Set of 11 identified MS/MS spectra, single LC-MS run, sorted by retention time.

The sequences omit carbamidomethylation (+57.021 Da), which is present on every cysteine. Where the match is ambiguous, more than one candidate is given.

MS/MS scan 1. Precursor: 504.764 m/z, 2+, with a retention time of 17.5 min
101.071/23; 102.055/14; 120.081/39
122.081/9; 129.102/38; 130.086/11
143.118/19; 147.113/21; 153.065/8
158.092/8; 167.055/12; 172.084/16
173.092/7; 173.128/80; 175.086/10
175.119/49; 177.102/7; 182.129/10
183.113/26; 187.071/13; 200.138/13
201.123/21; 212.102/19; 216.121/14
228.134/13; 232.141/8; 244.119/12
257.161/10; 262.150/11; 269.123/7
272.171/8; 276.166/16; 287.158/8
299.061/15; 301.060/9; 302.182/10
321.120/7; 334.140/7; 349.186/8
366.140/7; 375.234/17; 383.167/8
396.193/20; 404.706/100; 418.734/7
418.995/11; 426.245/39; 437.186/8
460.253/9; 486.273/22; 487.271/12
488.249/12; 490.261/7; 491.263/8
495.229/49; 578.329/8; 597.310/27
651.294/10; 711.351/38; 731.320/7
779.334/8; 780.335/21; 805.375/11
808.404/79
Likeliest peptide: TVPNGNPGPR
Assignment confidence: high, 99%
Runners-up: none in contention
Modified residues: none
Backbone bonds with an ion: 6 of 9
Protein match: Arf-GAP domain-containing protein (AXG93_1793s1020, A0A176WIJ5)
Location: 230-239
Neutral mass: 1007.513 Da
Stretches of unproven order: T1-V2, G5-N6, P7-G8
Assignments: 158.092 (y1-NH3); 173.128 (a2); 175.119 (y1); 183.113 (b2-H2O); 201.123 (b2); 212.102 (int PN); 269.123 (int PNG); 272.171 (y2); 383.167 (int PNGN); 396.193 (y8-NH3++); 404.706 (y8++); 426.245 (y4); 597.310 (y6); 711.351 (y7); 808.404 (y8)

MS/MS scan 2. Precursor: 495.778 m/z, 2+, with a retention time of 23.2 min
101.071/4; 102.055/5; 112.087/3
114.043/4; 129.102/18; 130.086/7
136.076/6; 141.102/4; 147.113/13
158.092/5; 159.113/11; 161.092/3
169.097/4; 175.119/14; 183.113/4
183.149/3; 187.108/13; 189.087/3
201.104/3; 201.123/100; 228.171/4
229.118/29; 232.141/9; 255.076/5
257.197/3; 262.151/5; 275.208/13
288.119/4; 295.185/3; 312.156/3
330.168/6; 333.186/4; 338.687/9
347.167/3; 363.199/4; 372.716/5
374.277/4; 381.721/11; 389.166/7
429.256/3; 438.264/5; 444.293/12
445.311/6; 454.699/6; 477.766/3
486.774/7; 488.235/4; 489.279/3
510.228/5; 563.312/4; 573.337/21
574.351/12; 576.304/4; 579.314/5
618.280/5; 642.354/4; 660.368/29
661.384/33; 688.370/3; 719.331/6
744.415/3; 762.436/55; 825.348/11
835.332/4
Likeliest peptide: DLTSEAVKK
Assignment confidence: high, 99%
Runners-up: none in contention
Modified residues: none
Backbone bonds with an ion: 8 of 8
Neutral mass: 989.541 Da
Stretches of unproven order: none
Assignments: 102.055 (imm. E); 129.102 (y1-H2O); 130.086 (y1-NH3); 147.113 (y1); 161.092 (int TS-CO); 189.087 (int TS); 201.123 (a2); 228.171 (int VK); 229.118 (b2); 257.197 (y2-H2O); 275.208 (y2); 288.119 (int SEA); 312.156 (b3-H2O); 330.168 (b3); 372.716 (y7-H2O++); 374.277 (y3); 381.721 (y7++); 389.166 (int TSEA); 429.256 (y8-H2O++); 438.264 (y8++); 445.311 (y4); 486.774 (precursor-H2O++); 574.351 (y5); 661.384 (y6); 762.436 (y7)

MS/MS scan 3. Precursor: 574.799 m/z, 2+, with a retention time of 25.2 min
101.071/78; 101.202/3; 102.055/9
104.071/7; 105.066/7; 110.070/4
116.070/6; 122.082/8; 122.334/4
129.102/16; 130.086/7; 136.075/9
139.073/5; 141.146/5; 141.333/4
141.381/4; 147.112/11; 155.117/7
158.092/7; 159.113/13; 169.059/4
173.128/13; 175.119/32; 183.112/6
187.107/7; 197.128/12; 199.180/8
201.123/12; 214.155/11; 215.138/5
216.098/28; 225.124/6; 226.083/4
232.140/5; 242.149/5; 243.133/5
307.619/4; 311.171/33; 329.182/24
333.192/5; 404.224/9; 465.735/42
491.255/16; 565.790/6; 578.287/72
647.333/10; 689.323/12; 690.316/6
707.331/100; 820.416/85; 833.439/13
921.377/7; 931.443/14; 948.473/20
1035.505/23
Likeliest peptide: LSQLESSTQR
Assignment confidence: high, 99%
Runners-up: none in contention
Modified residues: none
Backbone bonds with an ion: 8 of 9
Neutral mass: 1147.583 Da
Stretches of unproven order: T8-Q9
Assignments: 101.071 (imm. Q); 102.055 (imm. E); 158.092 (y1-NH3); 173.128 (a2); 175.119 (y1); 183.112 (b2-H2O); 201.123 (b2); 214.155 (int QL-CO); 215.138 (int LE-CO); 216.098 (int SQ); 225.124 (int LE-H2O); 242.149 (int QL); 243.133 (int LE); 311.171 (b3-H2O); 329.182 (b3); 404.224 (y3); 465.735 (y8-H2O++); 491.255 (y4); 565.790 (precursor-H2O++); 578.287 (y5); 689.323 (y6-H2O); 707.331 (y6); 820.416 (y7); 931.443 (y8-NH3); 948.473 (y8); 1035.505 (y9)

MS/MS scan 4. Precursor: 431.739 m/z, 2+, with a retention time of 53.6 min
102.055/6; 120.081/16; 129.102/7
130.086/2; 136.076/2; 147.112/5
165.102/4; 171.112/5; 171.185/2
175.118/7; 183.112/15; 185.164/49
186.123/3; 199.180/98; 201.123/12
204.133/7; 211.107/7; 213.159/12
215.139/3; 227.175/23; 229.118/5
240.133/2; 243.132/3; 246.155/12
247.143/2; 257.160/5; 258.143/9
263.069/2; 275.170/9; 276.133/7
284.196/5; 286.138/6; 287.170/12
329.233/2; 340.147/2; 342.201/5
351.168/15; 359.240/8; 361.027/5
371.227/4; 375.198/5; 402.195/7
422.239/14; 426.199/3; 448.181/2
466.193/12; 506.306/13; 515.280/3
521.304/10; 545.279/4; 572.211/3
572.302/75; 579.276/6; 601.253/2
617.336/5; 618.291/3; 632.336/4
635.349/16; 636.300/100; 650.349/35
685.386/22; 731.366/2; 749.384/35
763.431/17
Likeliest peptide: ILGLDM(+15.99)GK
Assignment confidence: high, 99%
Runners-up: none in contention
Modified residues: oxidation on M6
Backbone bonds with an ion: 7 of 7
Neutral mass: 861.463 Da
Stretches of unproven order: none
Assignments: 129.102 (y1-H2O); 130.086 (y1-NH3); 147.112 (y1); 186.123 (y2-H2O); 199.180 (a2); 204.133 (y2); 227.175 (b2); 284.196 (b3); 286.138 (int GLD); 287.170 (y3-CH4SO); 351.168 (y3); 375.198 (y7++); 402.195 (y4-CH4SO); 448.181 (y4-H2O); 466.193 (y4); 515.280 (y5-CH4SO); 572.302 (y6-CH4SO); 579.276 (y5); 618.291 (y6-H2O); 636.300 (y6); 685.386 (y7-CH4SO); 731.366 (y7-H2O); 749.384 (y7)
Probably mixed in: VLEVFQK (2+), giving 213.159 (b2); 275.170 (y2); 342.201 (b3); 422.239 (y3); 521.304 (y4); 650.349 (y5); 763.431 (y6)

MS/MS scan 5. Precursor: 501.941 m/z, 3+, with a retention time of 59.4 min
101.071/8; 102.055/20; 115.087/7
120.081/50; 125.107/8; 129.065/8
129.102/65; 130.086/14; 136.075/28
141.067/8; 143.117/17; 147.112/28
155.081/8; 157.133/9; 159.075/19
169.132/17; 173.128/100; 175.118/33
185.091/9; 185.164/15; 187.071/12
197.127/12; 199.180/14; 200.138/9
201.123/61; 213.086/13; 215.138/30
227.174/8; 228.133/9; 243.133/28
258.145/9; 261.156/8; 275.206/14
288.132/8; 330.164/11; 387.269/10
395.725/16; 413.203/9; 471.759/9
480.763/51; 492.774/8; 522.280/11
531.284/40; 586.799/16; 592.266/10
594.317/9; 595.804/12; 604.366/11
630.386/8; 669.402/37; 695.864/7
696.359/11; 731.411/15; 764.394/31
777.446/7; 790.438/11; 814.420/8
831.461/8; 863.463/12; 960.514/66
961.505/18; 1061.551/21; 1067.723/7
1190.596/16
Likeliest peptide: LSIETPVCTVEKK
Assignment confidence: high, 99%
Runners-up: none in contention
Modified residues: only the fixed ones
Backbone bonds with an ion: 10 of 12
Protein match: Heme-binding protein 2 (AXG93_2931s1350, A0A176VX92)
Location: 53-65
Neutral mass: 1502.801 Da
Stretches of unproven order: T9-E11
Assignments: 102.055 (imm. E); 129.102 (y1-H2O); 130.086 (y1-NH3); 147.112 (y1); 169.132 (int PV-CO); 173.128 (a2); 197.127 (int PV); 201.123 (b2); 215.138 (int IE-CO); 243.133 (int IE); 258.145 (int EK); 275.206 (y2); 330.164 (int SIE); 471.759 (y8-H2O++); 480.763 (y8++); 522.280 (y9-H2O++); 531.284 (y9++); 586.799 (y10-H2O++); 595.804 (y10++); 604.366 (y5); 695.864 (y12++); 696.359 (y12++ iso1); 764.394 (y6); 863.463 (y7); 960.514 (y8); 1061.551 (y9); 1190.596 (y10)

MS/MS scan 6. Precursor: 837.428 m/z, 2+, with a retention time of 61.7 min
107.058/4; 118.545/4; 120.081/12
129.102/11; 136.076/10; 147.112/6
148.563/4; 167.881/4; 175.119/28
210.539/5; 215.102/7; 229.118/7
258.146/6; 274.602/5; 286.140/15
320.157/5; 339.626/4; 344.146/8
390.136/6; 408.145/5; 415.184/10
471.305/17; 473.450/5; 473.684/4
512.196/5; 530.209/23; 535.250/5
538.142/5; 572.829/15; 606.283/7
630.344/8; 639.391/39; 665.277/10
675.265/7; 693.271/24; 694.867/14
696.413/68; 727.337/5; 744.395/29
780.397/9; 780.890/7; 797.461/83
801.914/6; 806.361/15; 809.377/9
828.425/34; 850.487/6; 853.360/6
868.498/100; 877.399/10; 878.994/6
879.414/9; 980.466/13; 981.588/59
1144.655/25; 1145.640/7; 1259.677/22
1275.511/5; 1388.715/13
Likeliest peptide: ADVEDYLATGPAPAKR
Assignment confidence: high, 99%
Runners-up: none in contention
Modified residues: none
Backbone bonds with an ion: 12 of 15
Neutral mass: 1672.841 Da
Stretches of unproven order: P11-A12, P13-K15
Assignments: 136.076 (imm. Y); 175.119 (y1); 215.102 (int DV); 229.118 (int VE); 258.146 (a3); 286.140 (b3); 344.146 (int DVE); 415.184 (b4); 471.305 (y4); 512.196 (b5-H2O); 530.209 (b5); 572.829 (y11++); 630.344 (y12++); 639.391 (y6); 665.277 (a6); 675.265 (b6-H2O); 693.271 (b6); 694.867 (y13++); 696.413 (y7); 744.395 (y14++); 797.461 (y8); 801.914 (y15++); 806.361 (b7); 828.425 (precursor-H2O++); 850.487 (y9-H2O); 868.498 (y9); 877.399 (b8); 981.588 (y10); 1144.655 (y11); 1259.677 (y12); 1388.715 (y13)

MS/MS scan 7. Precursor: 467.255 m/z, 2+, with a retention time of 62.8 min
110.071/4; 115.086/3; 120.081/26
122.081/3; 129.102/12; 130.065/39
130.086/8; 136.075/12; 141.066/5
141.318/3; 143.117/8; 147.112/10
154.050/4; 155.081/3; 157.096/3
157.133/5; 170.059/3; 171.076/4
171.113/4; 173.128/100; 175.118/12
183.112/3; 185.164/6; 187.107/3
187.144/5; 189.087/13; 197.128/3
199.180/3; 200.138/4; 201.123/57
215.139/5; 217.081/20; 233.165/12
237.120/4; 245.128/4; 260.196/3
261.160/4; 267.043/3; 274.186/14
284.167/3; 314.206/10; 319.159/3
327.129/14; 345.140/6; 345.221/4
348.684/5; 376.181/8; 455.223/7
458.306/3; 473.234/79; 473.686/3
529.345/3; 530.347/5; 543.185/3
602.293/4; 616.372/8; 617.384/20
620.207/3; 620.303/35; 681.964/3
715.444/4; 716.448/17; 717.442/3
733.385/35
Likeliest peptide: SLLFPGGDK
Assignment confidence: high, 99%
Runners-up: none in contention
Modified residues: none
Backbone bonds with an ion: 6 of 8
Neutral mass: 932.495 Da
Stretches of unproven order: S1-L2, G7-D8
Assignments: 120.081 (imm. F); 129.102 (y1-H2O); 130.086 (y1-NH3); 147.112 (y1); 155.081 (int PG); 173.128 (a2); 183.112 (b2-H2O); 201.123 (b2); 233.165 (int LF-CO); 237.120 (y5++); 245.128 (int FP); 261.160 (int LF); 314.206 (b3); 319.159 (y3); 327.129 (int PGGD); 376.181 (y4); 455.223 (y5-H2O); 473.234 (y5); 602.293 (y6-H2O); 620.303 (y6); 733.385 (y7)

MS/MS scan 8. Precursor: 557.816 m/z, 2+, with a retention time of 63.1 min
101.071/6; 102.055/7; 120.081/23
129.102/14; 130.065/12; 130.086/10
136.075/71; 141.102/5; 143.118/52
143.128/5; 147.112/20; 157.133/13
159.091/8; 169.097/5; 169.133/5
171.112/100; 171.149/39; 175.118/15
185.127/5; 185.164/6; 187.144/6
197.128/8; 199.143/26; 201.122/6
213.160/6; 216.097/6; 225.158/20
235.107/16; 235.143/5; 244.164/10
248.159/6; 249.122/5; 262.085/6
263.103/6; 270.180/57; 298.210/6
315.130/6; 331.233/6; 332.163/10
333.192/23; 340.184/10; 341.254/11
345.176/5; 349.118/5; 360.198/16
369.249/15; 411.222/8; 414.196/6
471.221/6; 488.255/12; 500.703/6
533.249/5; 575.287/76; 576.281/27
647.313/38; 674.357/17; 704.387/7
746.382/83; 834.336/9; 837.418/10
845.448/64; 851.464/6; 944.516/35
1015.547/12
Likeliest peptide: VAVVVANEWK
Assignment confidence: high, 99%
Runners-up: none in contention
Modified residues: none
Backbone bonds with an ion: 8 of 9
Neutral mass: 1113.617 Da
Stretches of unproven order: N7-E8
Assignments: 102.055 (imm. E); 129.102 (y1-H2O); 130.086 (y1-NH3); 143.118 (a2); 147.112 (y1); 159.091 (imm. W); 171.112 (b2); 171.149 (int VV-CO); 199.143 (int VV); 270.180 (b3); 298.210 (int VVV); 315.130 (int ANE); 333.192 (y2); 341.254 (a4); 369.249 (b4); 414.196 (int VANE); 576.281 (y4); 647.313 (y5); 746.382 (y6); 845.448 (y7); 944.516 (y8); 1015.547 (y9)

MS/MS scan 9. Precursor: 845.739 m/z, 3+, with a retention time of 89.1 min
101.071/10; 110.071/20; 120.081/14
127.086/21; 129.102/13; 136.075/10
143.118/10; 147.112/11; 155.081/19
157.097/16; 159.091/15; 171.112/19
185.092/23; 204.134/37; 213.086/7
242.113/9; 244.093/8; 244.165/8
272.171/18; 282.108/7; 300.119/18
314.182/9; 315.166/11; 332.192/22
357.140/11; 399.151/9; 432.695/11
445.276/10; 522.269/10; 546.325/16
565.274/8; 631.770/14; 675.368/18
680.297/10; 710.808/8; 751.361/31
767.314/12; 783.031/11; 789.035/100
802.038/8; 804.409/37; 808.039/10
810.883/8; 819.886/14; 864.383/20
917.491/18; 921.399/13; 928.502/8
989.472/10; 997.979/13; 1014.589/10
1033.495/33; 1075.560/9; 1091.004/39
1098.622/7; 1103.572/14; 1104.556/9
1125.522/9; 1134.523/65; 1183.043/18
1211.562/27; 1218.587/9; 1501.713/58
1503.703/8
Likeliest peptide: LGPSDAENLHPDADWLEETLQGK
Assignment confidence: high, 99%
Runners-up: none in contention
Modified residues: none
Backbone bonds with an ion: 18 of 22
Protein match: Aminotransferase class I/classII large domain-containing protein (AXG93_1508s1070, A0A176WCJ0)
Location: 193-215
Neutral mass: 2534.195 Da
Stretches of unproven order: E7-L9, P11-A13
Assignments: 101.071 (imm. Q); 110.071 (imm. H); 127.086 (int GP-CO); 129.102 (y1-H2O); 143.118 (a2); 147.112 (y1); 155.081 (int GP); 157.097 (int PS-CO); 159.091 (imm. W); 171.112 (b2); 185.092 (int PS); 204.134 (y2); 213.086 (int PD); 242.113 (int GPS); 244.093 (int EN); 282.108 (int PSD-H2O); 300.119 (int PSD); 314.182 (y3-H2O); 315.166 (y3-NH3); 332.192 (y3); 357.140 (int GPSD); 399.151 (int PDAD); 445.276 (y4); 546.325 (y5); 675.368 (y6); 751.361 (y13++); 767.314 (b8-NH3); 789.035 (y21+++); 804.409 (y7); 808.039 (y22+++); 810.883 (y14-H2O++); 819.886 (y14++); 917.491 (y8); 997.979 (y17++); 1033.495 (y18++); 1091.004 (y19++); 1103.572 (y9); 1125.522 (y20-H2O++); 1134.523 (y20++); 1183.043 (y21++); 1211.562 (y22++); 1218.587 (y10); 1501.713 (y13)

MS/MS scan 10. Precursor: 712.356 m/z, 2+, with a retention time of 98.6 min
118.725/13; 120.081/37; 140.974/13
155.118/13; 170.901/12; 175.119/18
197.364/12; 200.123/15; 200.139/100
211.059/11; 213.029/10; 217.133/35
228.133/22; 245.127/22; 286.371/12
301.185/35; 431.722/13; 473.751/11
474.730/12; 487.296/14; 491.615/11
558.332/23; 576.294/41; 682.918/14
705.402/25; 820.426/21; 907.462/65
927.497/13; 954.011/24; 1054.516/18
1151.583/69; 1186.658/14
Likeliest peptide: (+42.01)-MVPFSDFAAQLR
Assignment confidence: high, 99%
Runners-up: none in contention
Modified residues: acetylation on the N-terminus
Backbone bonds with an ion: 8 of 11
Protein match: Isochorismatase-like domain-containing protein (AXG93_638s1050, A0A176W514)
Location: 1-12
Neutral mass: 1422.697 Da
Stretches of unproven order: M1-V2, A9-L11
Assignments: 120.081 (imm. F); 175.119 (y1); 245.127 (a2); 487.296 (y4); 558.332 (y5); 576.294 (y10++); 705.402 (y6); 820.426 (y7); 907.462 (y8); 1054.516 (y9); 1151.583 (y10)

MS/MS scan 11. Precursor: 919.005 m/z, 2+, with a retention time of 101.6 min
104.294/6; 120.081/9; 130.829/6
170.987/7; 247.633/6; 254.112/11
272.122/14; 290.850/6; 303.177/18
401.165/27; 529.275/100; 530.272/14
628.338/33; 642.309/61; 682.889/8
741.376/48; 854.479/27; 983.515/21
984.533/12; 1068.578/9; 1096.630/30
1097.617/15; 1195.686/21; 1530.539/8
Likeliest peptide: (+42.01)-ASAEQLVLELIVPEQR
Assignment confidence: high, 99%
Runners-up: none in contention
Modified residues: acetylation on the N-terminus
Backbone bonds with an ion: 8 of 15
Protein match: Uncharacterized protein (Mp_7g18270, A0AAF6C119)
Location: 2-17
Neutral mass: 1835.995 Da
Stretches of unproven order: A1-A3, Q5-L6, L8-E9, P13-E14, Q15-R16
Assignments: 254.112 (b3-H2O); 272.122 (b3); 303.177 (y2); 401.165 (b4); 529.275 (y4); 628.338 (y5); 642.309 (b6); 741.376 (b7); 983.515 (b9); 1096.630 (y9); 1195.686 (y10)

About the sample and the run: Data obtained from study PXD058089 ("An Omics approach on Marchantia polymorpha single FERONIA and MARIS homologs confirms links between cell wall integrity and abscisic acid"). The sample was taken from Marchantia polymorpha. Conditions of this sample: run type: fraction series; material: thallus with rhizoids; pooled conditions: Tak-1, Tak-2, Mpfer-1, Mpmri-1; extract: strong cation exchange fractionation; fraction: SCX fraction 6. Enzymatic digestion was performed using trypsin. The instrument in this experiment was Q Exactive Plus; ions were fragmented by HCD.